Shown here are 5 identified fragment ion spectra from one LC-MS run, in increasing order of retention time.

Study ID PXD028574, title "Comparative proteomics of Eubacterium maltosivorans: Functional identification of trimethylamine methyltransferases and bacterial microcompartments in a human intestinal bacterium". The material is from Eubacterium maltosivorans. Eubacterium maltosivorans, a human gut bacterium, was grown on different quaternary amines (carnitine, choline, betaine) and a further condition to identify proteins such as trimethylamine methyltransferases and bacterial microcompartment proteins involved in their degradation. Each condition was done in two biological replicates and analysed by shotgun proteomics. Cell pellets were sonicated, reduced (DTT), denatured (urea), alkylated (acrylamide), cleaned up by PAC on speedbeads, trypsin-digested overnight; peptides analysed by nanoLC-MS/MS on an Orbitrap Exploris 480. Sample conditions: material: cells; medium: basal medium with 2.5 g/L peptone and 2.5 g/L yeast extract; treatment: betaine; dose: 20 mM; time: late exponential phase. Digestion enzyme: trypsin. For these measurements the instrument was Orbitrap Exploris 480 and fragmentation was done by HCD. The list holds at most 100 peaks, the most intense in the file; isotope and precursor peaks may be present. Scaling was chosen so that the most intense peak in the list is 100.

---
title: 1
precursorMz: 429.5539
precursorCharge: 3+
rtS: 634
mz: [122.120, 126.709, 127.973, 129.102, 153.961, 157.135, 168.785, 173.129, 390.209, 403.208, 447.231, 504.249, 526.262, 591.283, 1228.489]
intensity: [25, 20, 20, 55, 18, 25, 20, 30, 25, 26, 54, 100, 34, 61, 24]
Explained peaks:
504.249,y6
591.283,y7
447.231,y5
526.262,b4
390.209,y4
Call: KYFSVASGGGTGR
Assignment confidence: strong, 90%
Formula: C56H87N17O18
Precursor neutral mass: 1285.640 Da

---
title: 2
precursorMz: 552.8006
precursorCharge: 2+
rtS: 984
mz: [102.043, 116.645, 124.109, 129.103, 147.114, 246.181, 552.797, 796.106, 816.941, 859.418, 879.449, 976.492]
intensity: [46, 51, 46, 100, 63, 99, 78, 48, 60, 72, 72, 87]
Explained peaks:
129.103,y1-H2O
246.181,y2
976.492,y8
552.797,precursor 2+
859.418,b7
879.449,y7
147.114,y1
Call: KPFEIEDVK
Assignment confidence: very strong, 99%
Formula: C51H81N11O16
Precursor neutral mass: 1103.587 Da

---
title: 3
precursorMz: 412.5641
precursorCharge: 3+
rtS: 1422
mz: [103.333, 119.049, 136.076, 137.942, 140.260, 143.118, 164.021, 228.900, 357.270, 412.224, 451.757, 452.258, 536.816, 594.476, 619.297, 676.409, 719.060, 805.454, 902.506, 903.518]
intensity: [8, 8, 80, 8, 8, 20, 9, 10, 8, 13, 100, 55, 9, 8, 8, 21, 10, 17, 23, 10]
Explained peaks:
451.757,y7 2+
136.076,Y immonium
452.258,y7 2+ isotope
902.506,y7
676.409,y5
805.454,y6
Call: YGIPEYRLPK
Assignment confidence: strong, 90%
Formula: C59H90N14O15
Precursor neutral mass: 1234.670 Da

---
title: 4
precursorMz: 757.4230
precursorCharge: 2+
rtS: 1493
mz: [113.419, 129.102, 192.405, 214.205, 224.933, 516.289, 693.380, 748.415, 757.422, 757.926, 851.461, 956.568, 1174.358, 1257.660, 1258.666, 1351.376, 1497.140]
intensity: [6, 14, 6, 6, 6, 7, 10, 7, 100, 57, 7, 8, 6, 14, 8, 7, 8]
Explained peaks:
757.422,precursor 2+
757.926,precursor 2+ isotope
1257.660,y11
693.380,y12 2+
956.568,y8
1258.666,y11 isotope
748.415,precursor-H2O 2+
516.289,y4
Call: KKDGEIVEVPMLR
Assignment confidence: strong, 90%
Formula: C66H116N18O20S
Precursor neutral mass: 1512.831 Da

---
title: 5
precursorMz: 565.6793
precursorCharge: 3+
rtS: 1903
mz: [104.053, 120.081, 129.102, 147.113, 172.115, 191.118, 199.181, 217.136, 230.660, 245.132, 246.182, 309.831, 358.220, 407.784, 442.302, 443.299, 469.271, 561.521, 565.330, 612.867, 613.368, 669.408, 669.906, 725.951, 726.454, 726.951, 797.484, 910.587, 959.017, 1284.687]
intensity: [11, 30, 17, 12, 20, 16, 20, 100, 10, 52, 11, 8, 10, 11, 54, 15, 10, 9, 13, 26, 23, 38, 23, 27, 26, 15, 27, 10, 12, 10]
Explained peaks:
217.136,a2
442.302,y4
245.132,b2
669.408,y13 2+
797.484,y8
725.951,y14 2+
726.454,y14 2+ isotope
612.867,y12 2+
669.906,y13 2+ isotope
613.368,y12 2+ isotope
129.102,y1-H2O
726.951,y14 2+ 2nd isotope
147.113,y1
246.182,y2
104.053,M immonium
358.220,b3
910.587,y9
Call: MIIIGEKLNGAIPVVK
Assignment confidence: very strong, 99%
Formula: C78H139N19O20S
Precursor neutral mass: 1694.016 Da